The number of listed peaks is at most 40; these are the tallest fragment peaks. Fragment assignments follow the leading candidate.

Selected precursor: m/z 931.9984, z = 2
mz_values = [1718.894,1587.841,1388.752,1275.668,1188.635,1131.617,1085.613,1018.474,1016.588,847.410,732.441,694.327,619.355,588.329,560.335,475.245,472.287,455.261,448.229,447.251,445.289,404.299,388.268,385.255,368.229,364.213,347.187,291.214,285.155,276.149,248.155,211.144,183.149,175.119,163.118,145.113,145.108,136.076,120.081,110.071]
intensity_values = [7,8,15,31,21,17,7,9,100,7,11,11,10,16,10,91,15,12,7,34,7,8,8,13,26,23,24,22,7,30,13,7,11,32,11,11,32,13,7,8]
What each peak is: 175.12 [y1], 385.26 [y3], 472.29 [y4], 619.36 [y5], 732.44 [y6], 1016.59 [y9], 1131.62 [y10], 1188.64 [y11], 1275.67 [y12], 1388.75 [y13], 1587.84 [y15], 276.15 [b1], 347.19 [b2], 475.25 [b3], 588.33 [b4], 847.41 [b7], 1018.47 [b9], 368.23 [y3-17], 455.26 [y4-17], 248.16 [a1], 447.25 [a3], 560.34 [a4], 183.15 [internal PI-28], 211.14 [internal PI], 285.16 [internal GNI], 120.08 [imm F], 145.11 [whole tag]
Sequences that fit:
- [iTRAQ4plex]-MAQLSGN[Deamidated]GNILFSPIR - confident, 99%
Elemental formula: C79[13C]3H135N22[15N]O24S; Monoisotopic mass: 1861.9842 Da; Bond coverage: 13 of 15; Source protein: Alpha-1-antitrypsin 1-6 (Serpina1f, Q9DCQ7); Protein positions: 59-74; Neutral mass: 1861.982 Da; Order not shown by the fragments: G8-N9, P14-I15

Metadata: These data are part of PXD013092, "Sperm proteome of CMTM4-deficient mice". The origin of the sample is Mus musculus. Experimental condition: material: sperm; itraq mix: Cmtm4 knockout and wild type. Proteins were cut into peptides with trypsin. Data acquired on Q Exactive.